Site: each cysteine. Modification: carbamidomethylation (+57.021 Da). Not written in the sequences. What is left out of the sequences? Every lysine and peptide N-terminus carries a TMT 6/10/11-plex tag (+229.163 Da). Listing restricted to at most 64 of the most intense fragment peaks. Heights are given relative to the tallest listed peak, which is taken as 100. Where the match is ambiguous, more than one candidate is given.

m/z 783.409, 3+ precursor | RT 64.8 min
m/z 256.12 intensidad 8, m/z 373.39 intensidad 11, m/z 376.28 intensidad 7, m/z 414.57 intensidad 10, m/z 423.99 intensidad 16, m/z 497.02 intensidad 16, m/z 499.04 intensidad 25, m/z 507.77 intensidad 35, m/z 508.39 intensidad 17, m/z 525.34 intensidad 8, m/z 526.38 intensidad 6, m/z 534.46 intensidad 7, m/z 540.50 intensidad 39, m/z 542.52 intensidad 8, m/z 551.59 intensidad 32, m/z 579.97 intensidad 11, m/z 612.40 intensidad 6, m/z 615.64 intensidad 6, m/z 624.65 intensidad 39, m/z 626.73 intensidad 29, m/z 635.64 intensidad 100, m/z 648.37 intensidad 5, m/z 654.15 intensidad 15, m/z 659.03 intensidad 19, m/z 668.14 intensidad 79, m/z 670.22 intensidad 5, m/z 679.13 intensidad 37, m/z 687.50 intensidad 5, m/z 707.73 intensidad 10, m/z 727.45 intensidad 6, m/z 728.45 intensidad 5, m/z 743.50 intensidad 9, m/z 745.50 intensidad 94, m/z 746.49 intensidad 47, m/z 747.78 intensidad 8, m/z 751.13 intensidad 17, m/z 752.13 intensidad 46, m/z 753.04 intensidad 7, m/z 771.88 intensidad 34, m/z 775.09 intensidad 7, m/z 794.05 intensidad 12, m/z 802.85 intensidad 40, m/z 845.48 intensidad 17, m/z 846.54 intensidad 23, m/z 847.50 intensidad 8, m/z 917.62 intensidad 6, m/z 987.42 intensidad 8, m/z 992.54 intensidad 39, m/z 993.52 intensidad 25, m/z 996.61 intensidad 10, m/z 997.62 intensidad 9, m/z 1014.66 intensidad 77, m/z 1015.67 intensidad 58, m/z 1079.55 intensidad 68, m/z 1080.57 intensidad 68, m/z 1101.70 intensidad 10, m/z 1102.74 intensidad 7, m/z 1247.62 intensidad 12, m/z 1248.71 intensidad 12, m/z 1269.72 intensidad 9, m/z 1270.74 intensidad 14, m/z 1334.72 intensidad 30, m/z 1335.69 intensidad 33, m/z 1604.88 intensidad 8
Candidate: SPDASSAFSPASPATPNGTK
Estimated confidence: 99%
Modifications: only the fixed ones
Matched intensity: 74%
Bonds covered: 12 of 19
Organism: Homo sapiens
Residues whose order the peaks leave open: S1-S5, S6-A7, P10-A11, G18-T19
Explained peaks: {"373.39": "y5^2", "376.28": "y1", "423.99": "y6^2", "497.02": "b8^2", "507.77": "y8^2", "534.46": "y3", "540.50": "b9^2", "551.59": "y9^2", "579.97": "b10-18^2", "615.64": "b11-18^2", "624.65": "b11^2", "635.64": "y11^2", "648.37": "y4", "659.03": "b12-18^2", "668.14": "b12^2", "679.13": "y12^2", "687.50": "b5", "727.45": "y5-18", "745.50": "y5", "746.49": "y5+i", "752.13": "b14^2", "802.85": "b15^2", "845.48": "b7", "846.54": "y6", "847.50": "y6+i", "917.62": "y7", "987.42": "b19^2", "992.54": "b8", "993.52": "b8+i", "996.61": "y8-18", "1014.66": "y8", "1015.67": "y8+i", "1079.55": "b9", "1101.70": "y9", "1102.74": "y9+i", "1247.62": "b11", "1269.72": "y11", "1334.72": "b12"}

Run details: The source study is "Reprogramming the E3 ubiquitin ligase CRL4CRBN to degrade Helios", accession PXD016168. Organism(s): Homo sapiens. Recorded for this sample: run type: fraction series; strain: Jurkat; material: cells; health: T-cell acute lymphoblastic leukemia cell line; time: 4 hours; tmt channels: vehicle (DMSO) x3, ALV1 1 µM, ALV2 1 µM; fraction: 10. Proteins were cut into peptides with trypsin. For these measurements the instrument was Orbitrap Fusion Lumos and fragmentation was done by CID. MS2 resolution: low (0.5 m/z tolerance).